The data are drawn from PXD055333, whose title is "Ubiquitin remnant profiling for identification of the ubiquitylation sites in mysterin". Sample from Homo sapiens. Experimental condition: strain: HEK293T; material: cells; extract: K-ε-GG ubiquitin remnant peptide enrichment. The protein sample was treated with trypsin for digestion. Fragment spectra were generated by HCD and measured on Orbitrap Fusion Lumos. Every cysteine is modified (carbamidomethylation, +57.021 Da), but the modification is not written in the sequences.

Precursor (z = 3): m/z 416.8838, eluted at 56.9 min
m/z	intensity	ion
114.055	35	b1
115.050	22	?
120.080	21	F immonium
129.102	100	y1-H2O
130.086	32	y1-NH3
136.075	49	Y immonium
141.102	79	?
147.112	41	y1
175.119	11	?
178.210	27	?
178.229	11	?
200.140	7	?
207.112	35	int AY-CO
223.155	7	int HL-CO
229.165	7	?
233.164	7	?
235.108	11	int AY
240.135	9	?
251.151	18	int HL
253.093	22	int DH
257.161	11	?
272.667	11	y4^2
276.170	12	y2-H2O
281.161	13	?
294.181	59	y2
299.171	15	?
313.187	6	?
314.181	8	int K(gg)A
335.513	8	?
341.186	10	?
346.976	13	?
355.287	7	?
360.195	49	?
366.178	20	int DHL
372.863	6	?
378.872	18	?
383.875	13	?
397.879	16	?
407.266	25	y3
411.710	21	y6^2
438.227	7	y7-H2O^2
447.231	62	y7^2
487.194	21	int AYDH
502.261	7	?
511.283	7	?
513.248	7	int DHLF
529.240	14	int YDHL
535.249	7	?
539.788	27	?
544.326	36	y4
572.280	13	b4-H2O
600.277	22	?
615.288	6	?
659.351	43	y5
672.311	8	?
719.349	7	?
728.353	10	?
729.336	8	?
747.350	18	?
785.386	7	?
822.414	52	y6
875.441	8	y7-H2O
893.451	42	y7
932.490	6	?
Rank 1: (ac)-AK(gg)AYDHLFK (0.99)
Modifications: acetylation on the N-terminus and a diglycine remnant of ubiquitin on K2
Elemental formula: C58H85N15O16
Calculated monoisotopic mass: 1247.6299 Da
Error: -0.2 ppm
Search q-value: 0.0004
Source protein: Ras-related protein Rab-13 (RAB13, P51153)
Location: 2-10
Species: Homo sapiens
Order not shown by the fragments: none